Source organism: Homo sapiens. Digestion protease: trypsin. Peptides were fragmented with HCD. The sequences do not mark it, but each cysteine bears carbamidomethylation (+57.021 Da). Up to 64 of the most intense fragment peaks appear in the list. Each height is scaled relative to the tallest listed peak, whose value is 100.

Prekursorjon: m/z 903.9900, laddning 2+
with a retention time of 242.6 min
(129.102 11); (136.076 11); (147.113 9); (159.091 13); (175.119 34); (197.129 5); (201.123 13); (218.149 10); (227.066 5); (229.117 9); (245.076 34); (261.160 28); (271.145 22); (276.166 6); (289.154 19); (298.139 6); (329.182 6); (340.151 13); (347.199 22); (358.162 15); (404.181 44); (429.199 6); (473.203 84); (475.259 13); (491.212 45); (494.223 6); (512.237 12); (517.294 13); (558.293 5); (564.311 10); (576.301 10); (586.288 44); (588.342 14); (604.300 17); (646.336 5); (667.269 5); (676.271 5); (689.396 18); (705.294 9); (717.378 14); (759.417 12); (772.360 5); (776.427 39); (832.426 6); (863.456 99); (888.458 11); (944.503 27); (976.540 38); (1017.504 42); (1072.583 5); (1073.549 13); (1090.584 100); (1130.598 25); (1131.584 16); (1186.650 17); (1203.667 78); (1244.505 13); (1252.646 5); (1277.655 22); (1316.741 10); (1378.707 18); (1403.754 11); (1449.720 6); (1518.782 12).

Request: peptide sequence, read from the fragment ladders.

Neutral precursor mass: 1805.965 Da, from m/z 903.9900 at charge 2+.

Start at 19.018 (water plus a proton) and follow the y series from the C-terminus:
y1 175.119: +156.101 = R
y2 276.166: +101.047 = T
y3 347.199: +71.033 = A
y4 475.259: +128.060 = Q
y5 588.342: +113.083 = L/I
y6 689.396: +101.054 = T
y7 776.427: +87.031 = S
y8 863.456: +87.029 = S
y9 976.540: +113.084 = L/I
y10 1090.584: +114.044 = N
y11 1203.667: +113.083 = L/I
y12 1316.741: +113.074 = L/I
From: last y ion; to: whole peptide (MH+); difference: 490.23 = a gap (residues unknown)

b ions: N-terminus first, starting mass one proton (1.007):
b? 289.154: +288.147 = a gap (residues unknown)
b? 404.181: +115.027 = D
b? 491.212: +87.031 = S
b? 604.300: +113.088 = L/I
b? 717.378: +113.078 = L/I
b? 944.503: +227.125 = tentatively A + R, or L/I + N, or Q + V, order unknown

The steps fix <288.147>DSLLNLSSTLQATR, where a mass stands for residues that they leave open. Any L could be I.

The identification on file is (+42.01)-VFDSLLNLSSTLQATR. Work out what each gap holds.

288.147: (+42.01)-VF, 288.147 by calculation
The peptide's calculated mass is 1805.952 Da.

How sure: 99%
Matched peaks: 175.119: y1; 201.123: int SL; 261.160: a2; 271.145: b2-H2O; 276.166: y2; 289.154: b2; 347.199: y3; 404.181: b3; 473.203: b4-H2O; 475.259: y4; 491.212: b4; 576.301: a5; 586.288: b5-H2O; 588.342: y5; 604.300: b5; 689.396: y6; 717.378: b6; 776.427: y7; 863.456: y8; 944.503: b8; 976.540: y9; 1072.583: y10-H2O; 1073.549: y10-NH3; 1090.584: y10; 1186.650: y11-NH3; 1203.667: y11; 1316.741: y12